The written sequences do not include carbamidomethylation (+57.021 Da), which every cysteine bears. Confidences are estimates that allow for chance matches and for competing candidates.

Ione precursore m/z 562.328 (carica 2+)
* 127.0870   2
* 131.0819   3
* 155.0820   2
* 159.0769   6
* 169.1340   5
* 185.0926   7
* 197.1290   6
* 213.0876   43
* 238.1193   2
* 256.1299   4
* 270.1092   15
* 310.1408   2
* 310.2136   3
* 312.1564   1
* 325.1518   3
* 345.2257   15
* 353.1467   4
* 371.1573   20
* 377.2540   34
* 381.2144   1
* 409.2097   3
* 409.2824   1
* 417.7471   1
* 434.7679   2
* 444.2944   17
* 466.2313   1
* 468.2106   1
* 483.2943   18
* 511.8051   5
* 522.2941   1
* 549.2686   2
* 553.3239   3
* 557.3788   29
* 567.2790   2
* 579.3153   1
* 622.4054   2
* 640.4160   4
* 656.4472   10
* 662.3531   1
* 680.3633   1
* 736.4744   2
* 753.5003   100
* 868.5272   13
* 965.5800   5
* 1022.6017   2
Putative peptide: TGPDPVLVGRL
Probability correct: 0.99
Could also be: none in contention
PTMs: none
Elemental formula: C50H86N14O15
Calculated monoisotopic mass: 1122.6397 Da
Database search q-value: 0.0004
Source protein: Cadherin-11 (CDH11, P55287)
Location: 67-77
Organism: Homo sapiens
Stretches of unproven order: G9-L11
Fragment assignments: [(127.0870, "int(GP-CO)"), (131.0819, "a2"), (155.0820, "int(GP)"), (159.0769, "b2"), (169.1340, "int(PV-CO)"), (185.0926, "int(PD-CO)"), (197.1290, "int(PV)"), (213.0876, "int(PD)"), (238.1193, "b3-H2O"), (256.1299, "b3"), (270.1092, "int(GPD)"), (310.1408, "int(PDP)"), (310.2136, "int(PVL)"), (312.1564, "int(DPV)"), (345.2257, "y3"), (353.1467, "b4-H2O"), (371.1573, "b4"), (377.2540, "y7^2"), (409.2097, "int(PDPV)"), (409.2824, "int(PVLV)"), (434.7679, "y8^2"), (444.2944, "y4"), (468.2106, "b5"), (483.2943, "y9^2"), (511.8051, "y10^2"), (522.2941, "int(PDPVL)"), (549.2686, "b6-H2O"), (553.3239, "prec-H2O^2"), (557.3788, "y5"), (567.2790, "b6"), (622.4054, "int(PVLVGR)"), (656.4472, "y6"), (662.3531, "b7-H2O"), (680.3633, "b7"), (736.4744, "y7-NH3"), (753.5003, "y7"), (868.5272, "y8"), (965.5800, "y9"), (1022.6017, "y10")]

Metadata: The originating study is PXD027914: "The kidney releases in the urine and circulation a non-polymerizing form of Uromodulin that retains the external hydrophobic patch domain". Species: Homo sapiens. The proteins had been digested by chymotrypsin. For these spectra the fragmentation method was HCD.